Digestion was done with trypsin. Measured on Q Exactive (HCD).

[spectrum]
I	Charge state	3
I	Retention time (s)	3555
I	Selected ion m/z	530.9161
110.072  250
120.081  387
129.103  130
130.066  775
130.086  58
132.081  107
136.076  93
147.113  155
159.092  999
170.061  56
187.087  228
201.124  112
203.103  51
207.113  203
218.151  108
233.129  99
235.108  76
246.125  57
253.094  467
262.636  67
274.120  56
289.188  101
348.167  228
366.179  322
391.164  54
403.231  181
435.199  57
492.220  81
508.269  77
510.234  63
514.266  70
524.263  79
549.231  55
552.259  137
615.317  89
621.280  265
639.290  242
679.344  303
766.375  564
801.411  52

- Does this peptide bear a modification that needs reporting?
  No.

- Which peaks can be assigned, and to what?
  147.113: y1
218.151: y2
289.188: y3
403.231: y4
679.344: y6
766.375: y7
253.094: b2
366.179: b3
552.259: b4
639.290: b5
129.103: y1-H2O
130.086: y1-NH3
201.124: y2-NH3
514.266: y5-H2O
348.167: b3-H2O
621.280: b5-H2O
524.263: a4
207.113: internal-SF-CO
235.108: internal-SF
246.125: internal-WS-CO
274.120: internal-WS
391.164: internal-FEN
110.072: immonium H
120.081: immonium F
159.092: immonium W

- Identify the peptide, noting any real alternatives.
  HDIWSWSFENAAK - very strong, 99%

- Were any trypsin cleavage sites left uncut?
  Count: 0.

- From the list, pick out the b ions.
  b2, b3, b4 and b5.

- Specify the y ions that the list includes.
  y1, y2, y3, y4, y6 and y7.